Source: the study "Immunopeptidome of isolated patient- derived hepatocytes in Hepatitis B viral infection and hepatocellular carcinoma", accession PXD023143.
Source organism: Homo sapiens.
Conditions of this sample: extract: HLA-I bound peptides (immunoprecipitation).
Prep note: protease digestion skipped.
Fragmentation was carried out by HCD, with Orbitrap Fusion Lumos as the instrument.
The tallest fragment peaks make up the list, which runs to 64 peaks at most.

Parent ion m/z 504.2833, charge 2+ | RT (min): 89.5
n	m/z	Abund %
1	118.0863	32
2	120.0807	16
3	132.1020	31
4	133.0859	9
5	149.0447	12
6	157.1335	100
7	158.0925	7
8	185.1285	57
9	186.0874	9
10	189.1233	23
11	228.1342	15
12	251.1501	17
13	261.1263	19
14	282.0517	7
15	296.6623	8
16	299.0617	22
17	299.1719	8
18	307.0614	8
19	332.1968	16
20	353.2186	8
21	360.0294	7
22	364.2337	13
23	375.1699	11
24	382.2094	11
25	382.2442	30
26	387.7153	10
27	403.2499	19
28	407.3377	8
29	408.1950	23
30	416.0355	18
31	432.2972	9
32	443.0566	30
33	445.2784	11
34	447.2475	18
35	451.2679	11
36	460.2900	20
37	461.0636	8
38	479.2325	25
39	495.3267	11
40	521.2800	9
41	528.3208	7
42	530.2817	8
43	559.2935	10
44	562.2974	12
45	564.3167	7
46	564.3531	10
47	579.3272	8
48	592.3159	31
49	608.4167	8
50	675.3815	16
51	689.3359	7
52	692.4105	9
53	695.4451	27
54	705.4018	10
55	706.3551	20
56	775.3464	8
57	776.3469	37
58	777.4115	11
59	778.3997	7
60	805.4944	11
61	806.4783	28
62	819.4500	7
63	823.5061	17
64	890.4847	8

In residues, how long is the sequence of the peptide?
It contains 9 residues.

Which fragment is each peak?
a2+ 157.1335
b2+ 185.1285
y1+ 118.0863
b5+ 592.3159
int AFLM[+15.9949] 479.2325
y2+ 189.1233
int FLM[+15.9949] 408.1950
Imm-F 120.0807
b3+ 332.1968
b4+ 445.2784
int M[+15.9949]IN 375.1699
b6+ 705.4018
int FLM[+15.9949]I 521.2800
int INA 299.1719
b8+ 890.4847
b7+ 819.4500
b5-CH4SO+ 528.3208

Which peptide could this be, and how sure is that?
IAFLM[+15.9949]INAV
Estimated probability: 0.99